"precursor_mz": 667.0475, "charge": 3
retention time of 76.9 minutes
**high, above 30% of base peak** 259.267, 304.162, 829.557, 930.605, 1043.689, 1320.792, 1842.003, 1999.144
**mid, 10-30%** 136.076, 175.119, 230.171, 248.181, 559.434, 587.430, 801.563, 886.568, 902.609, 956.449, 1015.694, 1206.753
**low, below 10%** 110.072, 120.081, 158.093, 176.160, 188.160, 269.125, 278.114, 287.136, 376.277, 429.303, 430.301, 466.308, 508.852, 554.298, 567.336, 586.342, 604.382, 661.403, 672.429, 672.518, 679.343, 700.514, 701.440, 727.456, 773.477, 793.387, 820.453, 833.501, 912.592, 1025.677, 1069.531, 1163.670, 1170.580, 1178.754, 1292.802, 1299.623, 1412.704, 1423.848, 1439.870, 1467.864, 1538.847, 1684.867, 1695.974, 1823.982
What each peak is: 120.081 -> immonium F, 136.076 -> immonium Y, 158.093 -> y1-17, 175.119 -> y1, 230.171 -> cleaved tag, 278.114 -> int YN, 287.136 -> y2-17, 304.162 -> y2, 559.434 -> a1, 587.430 -> b1, 672.518 -> a2, 679.343 -> y5, 700.514 -> b2, 793.387 -> y6, 801.563 -> a3, 829.557 -> b3, 902.609 -> a4, 912.592 -> b4-18, 930.605 -> b4, 956.449 -> y7, 1015.694 -> a5, 1025.677 -> b5-18, 1043.689 -> b5, 1069.531 -> y8, 1170.580 -> y9, 1178.754 -> a6, 1206.753 -> b6, 1292.802 -> a7, 1299.623 -> y10, 1320.792 -> b7, 1412.704 -> y11, 1439.870 -> a8, 1467.864 -> b8, 1695.974 -> b10
Candidate peptides:
* [TMT6plex]-K[TMT6plex]IETIYNFIDER (99%)
Modifications: a TMT 6/10/11-plex tag on the N-terminus and a TMT 6/10/11-plex tag on K1
Molecular formula: C86[13C]8H149N19[15N]2O26
Monoisotopic mass: 1998.1192 Da
Mass error: +0.7 ppm
Share of listed intensity explained: 61%
Protein match: N-acetyl-alpha-D-glucosaminyl L-malate synthase (bshA, P42982)
Protein positions: 168-179
Species: Bacillus subtilis
Measured neutral mass: 1998.121 Da

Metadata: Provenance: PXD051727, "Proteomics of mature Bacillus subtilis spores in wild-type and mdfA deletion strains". Organism: Bacillus subtilis PY79. Recorded for this sample: strain: PY79; material: mature spores; extract: high pH reversed-phase peptide fraction; fraction: 5. The peptides result from digestion with trypsin. Spectra were acquired on Orbitrap Fusion.